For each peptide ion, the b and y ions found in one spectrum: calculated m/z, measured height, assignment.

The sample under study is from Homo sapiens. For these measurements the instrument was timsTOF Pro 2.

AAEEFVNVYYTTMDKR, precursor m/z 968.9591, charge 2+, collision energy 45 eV
303.214 <870> = y2
401.167 <697> = b4
647.304 <683> = b6
761.346 <999> = b7
860.415 <726> = b8
914.440 <244> = y7
1023.478 <474> = b9
1077.503 <783> = y8
1176.572 <719> = y9
1290.615 <582> = y10

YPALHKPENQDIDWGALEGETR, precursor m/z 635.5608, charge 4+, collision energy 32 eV
276.167 <647> = y2
405.209 <111> = y3
445.245 <141> = b4
462.231 <363> = y4
582.303 <139> = b5
591.273 <999> = y5
647.315 <267> = b11++
703.857 <201> = b12++
704.357 <536> = y6
710.398 <124> = b6
761.370 <312> = b13++
775.394 <145> = y7
832.416 <271> = y8
854.410 <292> = b14++
882.921 <785> = b15++
918.439 <224> = b16++
974.981 <312> = b17++
1018.495 <90> = y9
1133.522 <213> = y10
1246.606 <192> = y11

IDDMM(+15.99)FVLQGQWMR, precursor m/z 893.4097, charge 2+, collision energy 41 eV
344.145 <578> = b3
492.239 <696> = y3
620.297 <612> = y4
622.221 <471> = b5
677.319 <342> = y5
769.290 <629> = b6
805.377 <999> = y6
868.358 <600> = b7
918.461 <769> = y7
981.442 <326> = b8
1017.530 <735> = y8
1164.598 <427> = y9

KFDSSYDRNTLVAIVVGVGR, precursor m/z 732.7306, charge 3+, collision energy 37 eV
391.198 <751> = b3
487.299 <872> = y5
586.367 <999> = y6
607.775 <769> = b10++
664.318 <145> = b11++
699.451 <533> = y7
713.852 <678> = b12++
734.933 <793> = y14++
749.370 <720> = b13++
770.488 <715> = y8
805.912 <836> = b14++
816.465 <612> = y15++
843.352 <648> = b7
855.446 <769> = b15++
869.557 <618> = y9
903.497 <497> = y17++
982.641 <490> = y10
1034.545 <702> = y19++

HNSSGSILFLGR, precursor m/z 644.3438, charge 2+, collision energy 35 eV
232.140 <553> = y2
252.109 <709> = b2
339.141 <647> = b3
345.224 <592> = y3
426.173 <759> = b4
483.195 <380> = b5
492.293 <999> = y4
570.227 <558> = b6
605.377 <541> = y5
683.311 <770> = b7
718.461 <413> = y6
796.395 <675> = b8
805.493 <569> = y7
862.515 <508> = y8
943.463 <709> = b9
949.547 <703> = y9
1036.579 <932> = y10
1056.547 <631> = b10
1113.569 <631> = b11
1150.621 <419> = y11

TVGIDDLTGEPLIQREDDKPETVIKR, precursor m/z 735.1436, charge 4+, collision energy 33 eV
258.145 <303> = b3
371.229 <999> = b4
421.758 <659> = y7++
485.806 <525> = y8++
486.256 <366> = b5
543.319 <584> = y9++
600.833 <588> = y10++
601.283 <407> = b6
714.367 <266> = b7
743.405 <718> = y12++
815.415 <407> = b8
842.509 <448> = y7
969.044 <263> = y16++
1001.479 <363> = b10
1062.076 <684> = y18++
1112.600 <377> = y19++
1284.169 <396> = y22++